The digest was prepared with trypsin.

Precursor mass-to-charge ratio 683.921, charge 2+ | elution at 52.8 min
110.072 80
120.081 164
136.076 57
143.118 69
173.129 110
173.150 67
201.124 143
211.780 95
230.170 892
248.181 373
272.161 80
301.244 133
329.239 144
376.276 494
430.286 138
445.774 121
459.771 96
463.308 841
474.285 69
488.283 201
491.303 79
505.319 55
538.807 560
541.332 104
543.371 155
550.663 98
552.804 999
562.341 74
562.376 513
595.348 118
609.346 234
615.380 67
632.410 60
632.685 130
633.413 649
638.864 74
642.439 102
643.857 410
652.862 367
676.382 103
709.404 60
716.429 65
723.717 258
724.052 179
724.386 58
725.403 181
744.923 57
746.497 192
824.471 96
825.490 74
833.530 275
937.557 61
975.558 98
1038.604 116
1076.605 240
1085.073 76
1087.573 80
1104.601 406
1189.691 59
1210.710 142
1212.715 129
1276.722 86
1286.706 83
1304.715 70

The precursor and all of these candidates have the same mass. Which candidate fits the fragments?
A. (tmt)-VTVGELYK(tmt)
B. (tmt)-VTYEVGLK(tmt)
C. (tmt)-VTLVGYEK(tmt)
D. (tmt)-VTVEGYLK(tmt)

The answer is C. b and y ions with a match: 5 for A, 5 for B, 10 for C and 5 for D.

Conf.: 0.99
Identified fragments: Y immonium at 136.076; intact tag at 230.170; a1 at 301.244; b1 at 329.239; y1 at 376.276; b2 at 430.286; y2 at 505.319; b3 at 543.371; b4 at 642.439; y4 at 725.403; y5 at 824.471; y6 at 937.557; y7 at 1038.604
Probably co-isolated: (tmt)-RFVTGQGEISLAVSK(tmt) (3+, m/z 684.07): y2 at 463.308; y3 at 562.376; b3 at 632.410; y4 at 633.413; y5 at 746.497; y6 at 833.530; b7 at 975.558; b8 at 1104.601; b10 at 1304.715